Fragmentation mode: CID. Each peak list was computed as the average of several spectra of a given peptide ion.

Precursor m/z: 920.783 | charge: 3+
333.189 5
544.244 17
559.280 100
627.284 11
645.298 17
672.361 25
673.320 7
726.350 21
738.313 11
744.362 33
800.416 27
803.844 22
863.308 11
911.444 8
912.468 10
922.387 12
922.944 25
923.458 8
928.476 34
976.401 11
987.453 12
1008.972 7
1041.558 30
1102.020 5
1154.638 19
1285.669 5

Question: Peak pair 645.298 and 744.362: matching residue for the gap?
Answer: The observed gap, 99.064, agrees with the residue mass of valine (V), 99.068.

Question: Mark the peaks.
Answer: y2 333.189, y4 559.280, y5 672.361, y6 800.416, y7 928.476, y8 1041.558, y9 1154.638, y10 1285.669, y16++ 922.944, y18++ 1008.972, b5 544.244, b6 645.298, b7 744.362, b10 987.453, y7-NH3 911.444, b6-H2O 627.284, b7-H2O 726.350, y16++ isotope 923.458

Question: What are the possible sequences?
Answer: LAC[Carbamidomethyl]QATVGN[Deamidated]ADSTGQMIIQQLPEWK
Confidence in the match: 0.90
Also possible: LAC[Carbamidomethyl]QATVGNADSTGQ[Deamidated]MIIQQLPEWK (confidence 0.05)

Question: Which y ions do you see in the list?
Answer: y2, y4, y5, y6, y7, y8, y9, y10, y16 and y18.